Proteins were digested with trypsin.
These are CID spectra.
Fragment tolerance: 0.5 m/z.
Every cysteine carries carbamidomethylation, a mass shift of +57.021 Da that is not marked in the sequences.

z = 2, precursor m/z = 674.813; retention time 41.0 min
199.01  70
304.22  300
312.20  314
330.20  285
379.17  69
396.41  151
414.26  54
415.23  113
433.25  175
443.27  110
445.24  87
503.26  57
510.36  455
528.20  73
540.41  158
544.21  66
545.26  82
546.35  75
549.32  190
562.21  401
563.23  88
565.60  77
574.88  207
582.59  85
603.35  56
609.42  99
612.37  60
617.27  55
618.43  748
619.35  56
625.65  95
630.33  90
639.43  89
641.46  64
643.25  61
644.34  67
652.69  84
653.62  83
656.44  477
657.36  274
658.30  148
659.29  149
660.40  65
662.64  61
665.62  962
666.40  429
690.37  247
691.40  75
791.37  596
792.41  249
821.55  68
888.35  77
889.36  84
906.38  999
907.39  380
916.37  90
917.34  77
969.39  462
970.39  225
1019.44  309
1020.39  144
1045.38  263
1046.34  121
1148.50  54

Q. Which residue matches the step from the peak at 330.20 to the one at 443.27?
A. Difference 113.07, in line with leucine or isoleucine (L/I) (residue mass 113.08).

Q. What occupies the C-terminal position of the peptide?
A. Residue: arginine (R).

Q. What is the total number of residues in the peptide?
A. The peptide is 11 residues long.

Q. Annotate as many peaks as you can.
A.
y7+	906.38
precursor-H2O++	665.62
y10++	618.43
y6+	791.37
y8++	510.36
y4+	562.21
y7+ M+1	907.39
b3-H2O+	312.20
y8+	1019.44
y2+	304.22
b3+	330.20
b9+	1045.38
y6+ M+1	792.41
y5+	690.37
y9++	574.88
y3+	433.25
y6++	396.41
b6+	659.29
y8+ M+1	1020.39
b9+ M+1	1046.34
a4+ or y3-H2O+	415.23
b4+	443.27
y10-H2O++	609.42
b8+	916.37
y4+ M+1	563.23
y7-NH3+	889.36
y4-NH3+	545.26
y7-H2O+	888.35
y5+ M+1	691.40
y4-H2O+	544.21
b6+ M+1	660.40
y9+	1148.50

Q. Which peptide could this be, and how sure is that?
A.
#1 [Acetyl]-ASEIDTKEEER [0.99]

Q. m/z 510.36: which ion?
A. At m/z 510.36 the ion is y8++, which denotes the last 8 residues (IDTKEEER), charge 2+.

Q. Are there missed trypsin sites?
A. Cleavage did not occur after K7; the total is 1.

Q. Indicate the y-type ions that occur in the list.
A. y2, y3, y4, y5, y6, y7, y8, y9 and y10.